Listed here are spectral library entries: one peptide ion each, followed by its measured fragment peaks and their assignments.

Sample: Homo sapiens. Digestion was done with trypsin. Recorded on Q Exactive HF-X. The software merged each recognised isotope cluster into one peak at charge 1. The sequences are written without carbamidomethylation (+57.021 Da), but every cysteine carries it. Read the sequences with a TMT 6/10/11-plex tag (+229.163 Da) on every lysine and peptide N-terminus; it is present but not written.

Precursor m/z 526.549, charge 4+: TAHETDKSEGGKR
110.0713 45 imm. H
173.1498 10
175.1192 44 y1
213.9622 45
230.1705 70 whole tag
331.2176 15 b1
402.2553 38 b2
482.2551 12
515.7943 21
517.7890 11
539.3149 32 b3
570.3378 12
646.4206 96 y4
668.3577 12 b4
884.4341 32 b6
895.4614 22
987.5397 12
1030.0803 28
1064.6355 24
1219.7538 108 y7
1429.7700 11 a9
1435.8297 47 y9
1457.7642 23 b9
1564.8693 19 y10
1617.8461 13
1701.9354 27 y11
1772.9688 27 y12
1786.9294 18
1791.9351 82
1874.0156 39
1929.0352 123
1946.0536 559
1976.0537 19
2085.1604 74
2103.1780 999 p
Confidence: high, 99%

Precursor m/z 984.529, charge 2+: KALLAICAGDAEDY
101.0710 25
102.0549 62 imm. E
110.0712 36
114.0550 28
133.0430 40 imm. C(cam)
136.0757 39 imm. Y
173.0922 28 int. AE-CO
175.1190 26
181.0971 21
182.0813 82 y1
184.0970 26
187.0715 34 int. DA
199.1079 19
200.1030 22
201.0871 60 int. AE
204.0802 24 int. CA-CO
230.1702 209 whole tag
232.0751 35 int. CA
240.0979 78
241.0819 31
243.0978 52
244.0929 71 int. AGD
245.0771 25 int. ED
248.1807 21
258.1086 81
289.0964 35 int. CAG
297.1081 56 y2
315.1302 19 int. AGDA
316.1140 52 int. DAE
322.1873 142
376.2753 29
399.1871 25
404.1232 82 int. CAGD
464.3403 25
464.8439 28
500.1983 22
527.2471 23
559.4330 21 a1
587.4283 96 b1
630.4704 23 a2
640.3301 79
658.4654 121 b2
672.4247 34
743.5548 94 a3
769.4782 136
771.5490 299 b3
800.5498 23
856.6381 96 a4
884.6334 500 b4
927.6731 32 a5
955.6705 999 b5
1040.7596 74 a6
1068.7542 456 b6
1085.7786 24
1137.7769 147
1200.7899 167 a7
1208.8138 66
1228.7847 367 b7
1299.8235 98 b8
1315.7474 33
1356.8434 91 b9
1471.8708 619 b10
1542.9100 86 b11
1786.9753 64 b13
Confidence: high, 99%

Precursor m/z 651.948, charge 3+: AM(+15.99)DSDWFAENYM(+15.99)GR
102.0550 74 imm. E
110.0713 260
120.0809 999 imm. F
132.0809 62
136.0759 205 imm. Y
158.0926 65 y1-NH3
159.0919 870 imm. W
173.0926 41
173.1498 51
175.1191 154 y1
176.1599 53
186.1532 46
187.0869 67
191.1181 55
201.0872 43
219.1134 48
230.1703 904 whole tag
232.1407 89 y2
244.0930 44
248.1807 218
273.1436 53
301.2073 105 b1
333.2156 88
361.2107 283
376.2760 326
423.8128 44
432.2875 103
447.3131 86
448.2425 54 b2
460.2796 233
473.3289 182
478.2413 76 y4-CH4SO
499.2717 124 b3-CH4SO
542.2402 45 y4
563.2711 101 b3
592.2847 184 y5-CH4SO
650.3033 48 b4
656.2828 75 y5
701.3315 559 b5-CH4SO
721.3268 245 y6-CH4SO
765.3300 682 b5
792.3646 458 y7-CH4SO
798.4982 57
856.3616 100 y7
859.4169 88
887.4127 70 b6-CH4SO
899.5408 131
923.4143 98 a6
939.4335 173 y8-CH4SO
951.4099 254 b6
959.7024 78
969.4184 43
1058.6754 247
1058.7693 63
1147.7148 48
1205.8412 97
1338.7975 63
1495.9202 353
1796.0500 68
1801.0758 220
1938.1633 77
2291.4324 62
2298.4438 45
2449.5488 443
Confidence: high, 99%

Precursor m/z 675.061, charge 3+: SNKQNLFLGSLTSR
110.0712 73
112.0868 32 imm. R-NH3
120.0807 56 imm. F
158.0924 60 y1-NH3
173.1495 31
175.1189 197 y1
176.1597 33
188.1597 33
230.1700 385 whole tag
245.1244 44 y2-NH3
248.1806 23
255.1450 26
262.1509 32 y2
317.2020 31 b1
329.2384 25
346.1721 31 y3-NH3
376.2755 121
400.2753 22
463.3075 23
513.3349 62
572.3846 23
620.3362 120 y6
650.3536 45
718.4682 25
733.4199 101 y7
749.4218 28
760.5075 42 a3
788.5016 41 b3
806.4446 23
849.5094 26
880.4895 118 y8
888.5660 59 a4
916.5614 64 b4
994.5757 23
1002.6096 83 a5
1030.6042 365 b5
1035.5732 110
1107.6167 43 y10
1115.6943 163 a6
1136.6198 26
1143.6892 245 b6
1164.6147 82
1187.6801 28
1235.6472 54
1235.6707 36 y11
1262.7616 94 a7
1290.7578 226 b7
1332.7847 42
1350.7476 37
1403.8411 89 b8
1460.8654 91 b9
1519.8961 39 a10
1529.8875 56 b10-H2O
1547.8966 96 b10
1706.9756 27 y13
1707.9150 40
1710.9204 77
1795.0135 63
1849.0258 167
1867.0514 724
1979.1405 40
2006.1509 158
2023.1699 999 p
2503.2351 29
Confidence: high, 99%